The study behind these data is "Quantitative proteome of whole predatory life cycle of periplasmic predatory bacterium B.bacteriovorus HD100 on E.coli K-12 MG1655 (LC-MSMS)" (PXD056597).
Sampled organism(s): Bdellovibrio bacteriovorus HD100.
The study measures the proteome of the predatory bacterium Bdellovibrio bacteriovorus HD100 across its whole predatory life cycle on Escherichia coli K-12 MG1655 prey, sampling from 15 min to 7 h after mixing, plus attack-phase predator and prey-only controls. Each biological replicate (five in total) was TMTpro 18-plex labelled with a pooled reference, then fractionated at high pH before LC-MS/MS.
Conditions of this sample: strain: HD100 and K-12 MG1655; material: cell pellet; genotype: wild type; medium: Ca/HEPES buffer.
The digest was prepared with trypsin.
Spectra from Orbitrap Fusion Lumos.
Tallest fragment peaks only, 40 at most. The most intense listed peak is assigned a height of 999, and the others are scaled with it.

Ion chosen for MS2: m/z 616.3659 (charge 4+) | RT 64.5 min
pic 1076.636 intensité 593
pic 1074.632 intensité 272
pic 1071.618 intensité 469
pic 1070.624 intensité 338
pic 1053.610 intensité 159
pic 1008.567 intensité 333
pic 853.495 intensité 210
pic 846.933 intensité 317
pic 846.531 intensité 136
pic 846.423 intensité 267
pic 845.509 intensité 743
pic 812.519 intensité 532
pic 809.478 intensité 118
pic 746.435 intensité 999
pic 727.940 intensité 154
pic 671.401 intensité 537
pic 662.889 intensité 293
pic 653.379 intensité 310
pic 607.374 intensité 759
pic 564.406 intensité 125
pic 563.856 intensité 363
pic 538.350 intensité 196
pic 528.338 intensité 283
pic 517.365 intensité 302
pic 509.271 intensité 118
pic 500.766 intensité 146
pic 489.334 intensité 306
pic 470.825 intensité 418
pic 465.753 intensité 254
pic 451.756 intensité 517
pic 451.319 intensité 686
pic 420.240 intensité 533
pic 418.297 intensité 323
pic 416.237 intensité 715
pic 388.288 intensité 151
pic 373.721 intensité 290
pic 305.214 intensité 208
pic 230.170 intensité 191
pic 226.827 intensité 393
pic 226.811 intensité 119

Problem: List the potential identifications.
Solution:
#1 [+304.2071]-LAQEVYIQSADGK[+304.2071]K[+304.2071] 99%

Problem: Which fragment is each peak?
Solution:
* 451.319 = y(1)
* 470.825 = y(3)^2
* 528.338 = y(4)^2
* 563.856 = y(5)^2
* 607.374 = y(6)^2
* 671.401 = y(7)^2
* 727.940 = y(8)^2
* 809.478 = y(9)^2
* 418.297 = b(1)
* 489.334 = b(2)
* 746.435 = b(4)
* 845.509 = b(5)
* 1008.567 = b(6)
* 662.889 = y(7)-NH3^2
* 305.214 = tag ion

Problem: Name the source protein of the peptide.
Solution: Putative lipoprotein (Bd0296, Q6MR05), residues 263 to 276.

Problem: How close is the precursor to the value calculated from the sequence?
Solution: By calculation the m/z is 616.3663, which means an error of -0.7 ppm.